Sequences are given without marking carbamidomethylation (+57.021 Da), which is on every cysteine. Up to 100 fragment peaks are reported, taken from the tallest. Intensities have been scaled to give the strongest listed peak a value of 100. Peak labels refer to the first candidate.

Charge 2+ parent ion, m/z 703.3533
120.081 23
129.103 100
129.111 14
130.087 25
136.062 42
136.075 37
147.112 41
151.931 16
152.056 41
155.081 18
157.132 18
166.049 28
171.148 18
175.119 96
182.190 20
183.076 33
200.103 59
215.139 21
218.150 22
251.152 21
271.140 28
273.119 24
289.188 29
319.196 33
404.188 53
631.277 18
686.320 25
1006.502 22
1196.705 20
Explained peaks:
m/z 129.103: y1-H2O
m/z 130.087: y1-NH3
m/z 147.112: y1
m/z 183.076: b2-NH3
m/z 200.103: b2
m/z 218.150: y2
m/z 271.140: b3
m/z 319.196: y3
Peptide call: AQAEAM(ox)LNELTAK
Match probability: 90%
Mods: oxidation on M6
Chemical formula: C58H100N16O22S
Monoisotopic mass: 1404.6919 Da
Protein: DUF406 family protein (PMI1809, B4EZH6)
Organism: Proteus mirabilis
Observed mass: 1404.692 Da

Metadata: Organisms in this study: Candida albicans and Proteus mirabilis HI4320. The enzyme used for digestion was trypsin. Instrument used: Q Exactive HF.